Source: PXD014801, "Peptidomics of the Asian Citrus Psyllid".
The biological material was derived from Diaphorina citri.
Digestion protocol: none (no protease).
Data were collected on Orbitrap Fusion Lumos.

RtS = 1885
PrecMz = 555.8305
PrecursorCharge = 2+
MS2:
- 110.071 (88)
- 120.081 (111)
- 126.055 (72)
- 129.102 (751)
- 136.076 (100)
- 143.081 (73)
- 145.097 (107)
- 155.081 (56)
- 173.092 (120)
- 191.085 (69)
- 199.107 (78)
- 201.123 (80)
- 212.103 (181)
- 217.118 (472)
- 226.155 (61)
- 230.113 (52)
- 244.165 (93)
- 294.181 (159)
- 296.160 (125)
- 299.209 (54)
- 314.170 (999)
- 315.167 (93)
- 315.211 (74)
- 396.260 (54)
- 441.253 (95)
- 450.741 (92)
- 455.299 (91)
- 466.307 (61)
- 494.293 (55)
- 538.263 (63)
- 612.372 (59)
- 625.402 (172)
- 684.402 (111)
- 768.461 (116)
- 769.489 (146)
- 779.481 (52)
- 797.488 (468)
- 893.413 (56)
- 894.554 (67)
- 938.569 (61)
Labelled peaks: 145.097 is a2, 155.081 is b2-H2O, 173.092 is b2, 199.107 is y2-H2O, 212.103 is b3-H2O, 217.118 is y2, 230.113 is b3, 296.160 is y3-H2O, 299.209 is internal-KGL, 314.170 is y3, 396.260 is internal-KGLP, 612.372 is y6, 684.402 is b8, 768.461 is y8, 769.489 is a9, 779.481 is b9-H2O, 797.488 is b9, 938.569 is y10
Putative peptide: ATGLGVKGLPPT
Conf.: confident
Runners-up: none
PTMs: none
Elemental formula: C50H87N13O15
Error: +1.8 ppm
Intensity explained: 56%
Cleavages seen: 7 of 11
Protein: Regucalcin-like (LOC103519478, A0A3Q0JE89)
Taxon: Diaphorina citri
Neutral mass: 1109.646 Da
Order not shown by the fragments: A1-T2, G5-V6, K7-G8, P11-T12